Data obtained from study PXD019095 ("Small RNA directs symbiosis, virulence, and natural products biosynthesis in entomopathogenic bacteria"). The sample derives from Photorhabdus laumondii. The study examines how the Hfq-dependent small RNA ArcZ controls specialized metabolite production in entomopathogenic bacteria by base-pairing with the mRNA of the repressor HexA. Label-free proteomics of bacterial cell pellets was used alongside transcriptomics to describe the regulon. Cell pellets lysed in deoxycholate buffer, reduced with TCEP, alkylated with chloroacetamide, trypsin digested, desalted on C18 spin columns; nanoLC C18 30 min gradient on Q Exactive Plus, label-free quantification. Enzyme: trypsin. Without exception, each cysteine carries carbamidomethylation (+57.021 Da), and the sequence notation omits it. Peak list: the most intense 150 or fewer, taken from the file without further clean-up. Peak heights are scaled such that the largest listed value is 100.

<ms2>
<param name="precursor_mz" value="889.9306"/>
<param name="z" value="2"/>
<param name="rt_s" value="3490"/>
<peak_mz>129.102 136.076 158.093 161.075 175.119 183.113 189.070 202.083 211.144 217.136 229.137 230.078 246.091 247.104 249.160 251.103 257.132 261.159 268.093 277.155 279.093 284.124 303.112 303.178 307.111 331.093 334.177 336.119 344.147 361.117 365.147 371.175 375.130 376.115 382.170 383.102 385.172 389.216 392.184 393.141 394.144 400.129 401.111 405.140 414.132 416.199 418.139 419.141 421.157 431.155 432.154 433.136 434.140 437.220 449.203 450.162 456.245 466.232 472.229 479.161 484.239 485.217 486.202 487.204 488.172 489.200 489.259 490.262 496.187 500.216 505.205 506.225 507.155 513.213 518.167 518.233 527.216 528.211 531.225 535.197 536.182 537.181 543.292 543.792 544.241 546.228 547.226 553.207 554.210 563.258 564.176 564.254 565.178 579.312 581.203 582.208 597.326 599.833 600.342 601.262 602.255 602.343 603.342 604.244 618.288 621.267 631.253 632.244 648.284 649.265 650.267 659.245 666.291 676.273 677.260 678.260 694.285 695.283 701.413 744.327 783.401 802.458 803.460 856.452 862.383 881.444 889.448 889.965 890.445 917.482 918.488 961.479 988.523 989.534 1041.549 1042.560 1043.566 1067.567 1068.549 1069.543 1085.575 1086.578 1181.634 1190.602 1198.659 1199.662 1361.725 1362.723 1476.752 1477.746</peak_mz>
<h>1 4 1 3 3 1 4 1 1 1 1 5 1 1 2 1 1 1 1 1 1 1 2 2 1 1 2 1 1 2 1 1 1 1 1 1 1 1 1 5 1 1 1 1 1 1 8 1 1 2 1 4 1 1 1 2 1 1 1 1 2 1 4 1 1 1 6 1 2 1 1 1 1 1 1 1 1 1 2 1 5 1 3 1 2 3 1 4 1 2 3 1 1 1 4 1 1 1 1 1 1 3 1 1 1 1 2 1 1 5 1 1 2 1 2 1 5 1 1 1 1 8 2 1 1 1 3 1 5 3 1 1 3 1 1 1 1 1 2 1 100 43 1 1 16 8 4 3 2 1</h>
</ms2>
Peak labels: immonium Y 136.076, y1-NH3 158.093, a2 161.075, y1 175.119, b2 189.070, internal-ND-CO 202.083, internal-LP 211.144, internal-ND 230.078, internal-MN 246.091, internal-YL-CO 249.160, internal-DY-CO 251.103, internal-YL 277.155, internal-DY 279.093, internal-PAD 284.124, b3 303.112, y2 303.178, internal-MND 361.117, internal-PADT 385.172, internal-DYL 392.184, internal-NDY 393.141, internal-NDY 13C 394.144, b4-H2O 400.129, b4-NH3 401.111, b4 418.139, b4 13C 419.141, y3-NH3 472.229, internal-PADTV 484.239, y3 489.259, y3 13C 490.262, internal-NDYL 506.225, y9++ 543.292, y9++ 13C 543.792, a5 553.207, a5 13C 554.210, b5-NH3 564.176, b5-NH3 13C 565.178, b5 581.203, b5 13C 582.208, internal-PADTVI 597.326, y10++ 599.833, y10++ 13C 600.342, y4 602.343, y4 13C 603.342, a6 666.291, b6-H2O 676.273, b6-NH3 677.260, b6-NH3 13C 678.260, b6 694.285, b6 13C 695.283, y5 701.413, y6 802.458, y6 13C 803.460, b8 862.383, y7 917.482, y7 13C 918.488, y8 988.523, y8 13C 989.534, y9-H2O 1067.567, y9-NH3 1068.549, y9-NH3 13C 1069.543, y9 1085.575, y9 13C 1086.578, y10-NH3 1181.634, y10 1198.659, y10 13C 1199.662, y11 1361.725, y11 13C 1362.723, y12 1476.752, y12 13C 1477.746
First choice: GMNDYLPADTVIWQR (confident, 99%)
Molecular formula: C79H119N21O24S
Calculated mass: 1777.8458 Da
Error: +0.5 ppm
Explained intensity: 78%
Backbone bonds with an ion: 13 of 14
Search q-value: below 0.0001
Protein match: Histidine--tRNA ligase (hisS, Q7N705)
Location: 10-24
Protein's organism: Photorhabdus laumondii
Residues whose order the peaks leave open: G1-M2